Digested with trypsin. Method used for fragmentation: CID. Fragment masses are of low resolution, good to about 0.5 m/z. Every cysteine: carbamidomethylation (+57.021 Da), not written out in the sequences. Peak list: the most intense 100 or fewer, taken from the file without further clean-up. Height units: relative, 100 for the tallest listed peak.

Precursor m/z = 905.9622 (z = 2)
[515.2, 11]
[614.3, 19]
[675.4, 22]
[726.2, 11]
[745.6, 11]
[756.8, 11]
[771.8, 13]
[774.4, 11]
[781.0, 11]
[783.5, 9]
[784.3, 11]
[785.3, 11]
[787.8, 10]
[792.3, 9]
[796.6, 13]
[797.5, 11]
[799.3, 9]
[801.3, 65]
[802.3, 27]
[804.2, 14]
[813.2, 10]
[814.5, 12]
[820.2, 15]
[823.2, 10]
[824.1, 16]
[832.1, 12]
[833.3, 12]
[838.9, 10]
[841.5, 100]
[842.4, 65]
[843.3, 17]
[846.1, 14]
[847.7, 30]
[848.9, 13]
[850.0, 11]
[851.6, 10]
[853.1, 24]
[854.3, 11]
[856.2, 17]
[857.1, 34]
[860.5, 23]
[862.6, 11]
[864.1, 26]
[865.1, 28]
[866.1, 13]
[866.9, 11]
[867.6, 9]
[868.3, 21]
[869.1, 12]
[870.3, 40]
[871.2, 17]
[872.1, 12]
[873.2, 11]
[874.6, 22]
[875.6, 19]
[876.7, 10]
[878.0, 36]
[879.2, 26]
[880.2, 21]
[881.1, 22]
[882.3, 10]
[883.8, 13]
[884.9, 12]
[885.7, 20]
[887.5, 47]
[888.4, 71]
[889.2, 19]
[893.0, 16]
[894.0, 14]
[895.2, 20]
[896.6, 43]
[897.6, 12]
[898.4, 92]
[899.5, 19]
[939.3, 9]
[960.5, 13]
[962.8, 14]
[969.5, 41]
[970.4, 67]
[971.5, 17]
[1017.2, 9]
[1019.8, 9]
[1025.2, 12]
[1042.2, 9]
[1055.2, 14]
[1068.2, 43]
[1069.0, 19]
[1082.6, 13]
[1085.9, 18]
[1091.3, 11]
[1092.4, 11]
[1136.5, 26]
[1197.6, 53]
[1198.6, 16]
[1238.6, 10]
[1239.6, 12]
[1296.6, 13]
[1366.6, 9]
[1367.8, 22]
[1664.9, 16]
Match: DEQAAVDLAGPGEIAAGVK 99%
Mods: none
Theoretical neutral mass: 1809.9109 Da
Mass error: -0.6 ppm
Matched intensity: 27%
Observed mass: 1809.910 Da
Marked peaks: 841.5: y9 | 898.4: y10 | 969.5: y11 | 1082.6: y12 | 1197.6: y13 | 1296.6: y14 | 1367.8: y15 | 515.2: b5 | 614.3: b6 | 970.4: b10 | 1366.6: b14 | 1664.9: b18 | 896.6: prec-H2O²⁺ | 899.5: y10 isotope | 971.5: b10 isotope | 1198.6: y13 isotope